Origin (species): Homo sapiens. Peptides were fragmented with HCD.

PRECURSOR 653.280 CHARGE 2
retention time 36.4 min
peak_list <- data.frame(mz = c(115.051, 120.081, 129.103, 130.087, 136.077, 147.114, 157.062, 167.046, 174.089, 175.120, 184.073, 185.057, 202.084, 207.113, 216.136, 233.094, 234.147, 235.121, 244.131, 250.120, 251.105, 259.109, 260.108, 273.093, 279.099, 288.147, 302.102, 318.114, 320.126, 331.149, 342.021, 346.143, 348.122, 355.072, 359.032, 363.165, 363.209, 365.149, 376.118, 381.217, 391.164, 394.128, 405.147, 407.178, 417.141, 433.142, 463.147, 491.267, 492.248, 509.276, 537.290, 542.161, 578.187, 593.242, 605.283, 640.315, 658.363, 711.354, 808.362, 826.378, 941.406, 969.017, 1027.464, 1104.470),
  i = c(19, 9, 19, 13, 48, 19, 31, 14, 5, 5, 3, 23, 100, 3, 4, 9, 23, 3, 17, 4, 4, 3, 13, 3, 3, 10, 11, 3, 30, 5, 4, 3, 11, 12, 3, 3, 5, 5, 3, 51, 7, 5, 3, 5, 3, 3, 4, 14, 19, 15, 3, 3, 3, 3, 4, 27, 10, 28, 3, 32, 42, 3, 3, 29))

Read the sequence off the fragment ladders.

The precursor ion at m/z 653.280 carries charge 2+, so its neutral mass is 1304.545 Da.

y series, read from the C-terminus, starting from water plus a proton (19.018):
y1 147.114: +128.096 = K
y2 234.147: +87.033 = S
y3 381.217: +147.070 = F
y4 509.276: +128.059 = Q
y5 640.315: +131.039 = M
y6 711.354: +71.039 = A
y7 826.378: +115.024 = D
y8 941.406: +115.028 = D
y9 1104.470: +163.064 = Y
The whole peptide (MH+) lies 201.08 above the last y ion, matching maybe N + S; order not shown

b ladder from the N-terminus, baseline proton = 1.007:
b2 202.084: +201.077 = maybe N + S; order not shown
b3 365.149: +163.065 = Y

Together the steps give (201.077 Da)YDDAMQFSK, with each open stretch written as its mass.

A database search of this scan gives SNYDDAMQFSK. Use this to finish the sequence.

Gap 201.077 -> SN (201.075)
The peptide's calculated mass is 1304.534 Da.

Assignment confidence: 99%
Peak labels: imm F at 120.081; y(1)-H2O at 129.103; y(1)-NH3 at 130.087; imm Y at 136.077; y(1) at 147.114; a(2) at 174.089; b(2)-H2O at 184.073; b(2)-NH3 at 185.057; b(2) at 202.084; y(2)-H2O at 216.136; y(2) at 234.147; internal YD-CO at 251.105; internal MQ at 260.108; internal YD at 279.099; internal DDA at 302.102; internal DAM at 318.114; b(3)-NH3 at 348.122; y(3)-H2O at 363.209; b(3) at 365.149; y(3) at 381.217; internal YDD at 394.128; internal MQF at 407.178; internal DDAM at 433.142; b(4)-NH3 at 463.147; y(4)-H2O at 491.267; y(4)-NH3 at 492.248; y(4) at 509.276; y(5) at 640.315; y(6) at 711.354; y(7)-H2O at 808.362; y(7) at 826.378; y(8) at 941.406; y(9) at 1104.470